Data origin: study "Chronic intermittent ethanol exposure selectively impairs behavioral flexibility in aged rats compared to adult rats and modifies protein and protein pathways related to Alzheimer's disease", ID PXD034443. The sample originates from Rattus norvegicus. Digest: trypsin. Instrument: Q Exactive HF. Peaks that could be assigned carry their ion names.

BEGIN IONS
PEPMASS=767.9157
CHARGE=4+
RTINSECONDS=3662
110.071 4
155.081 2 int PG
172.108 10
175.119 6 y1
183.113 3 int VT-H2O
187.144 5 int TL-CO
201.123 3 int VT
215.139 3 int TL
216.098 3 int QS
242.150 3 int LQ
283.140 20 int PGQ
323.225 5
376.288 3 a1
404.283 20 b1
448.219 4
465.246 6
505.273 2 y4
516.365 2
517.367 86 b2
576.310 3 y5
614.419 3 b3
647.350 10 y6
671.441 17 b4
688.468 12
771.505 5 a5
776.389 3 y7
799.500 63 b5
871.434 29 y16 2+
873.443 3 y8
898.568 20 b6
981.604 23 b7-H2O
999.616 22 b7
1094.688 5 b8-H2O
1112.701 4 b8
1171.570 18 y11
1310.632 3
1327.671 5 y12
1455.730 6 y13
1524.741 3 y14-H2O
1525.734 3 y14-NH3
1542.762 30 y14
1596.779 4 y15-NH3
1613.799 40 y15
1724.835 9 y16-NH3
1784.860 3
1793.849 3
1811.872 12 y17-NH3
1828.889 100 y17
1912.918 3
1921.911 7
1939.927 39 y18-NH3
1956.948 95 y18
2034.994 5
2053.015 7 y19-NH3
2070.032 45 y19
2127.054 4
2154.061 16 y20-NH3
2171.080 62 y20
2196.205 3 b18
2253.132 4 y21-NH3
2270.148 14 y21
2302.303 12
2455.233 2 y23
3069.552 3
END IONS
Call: [TMTpro]-VLPGQVTLQSQASQRPSNPEAATTQR
Match confidence: 99%
Formula: C123[13C]7H219N39[15N]2O44 | Error: +0.1 ppm | Bonds covered: 21 of 25 | Neutral mass: 3067.634 Da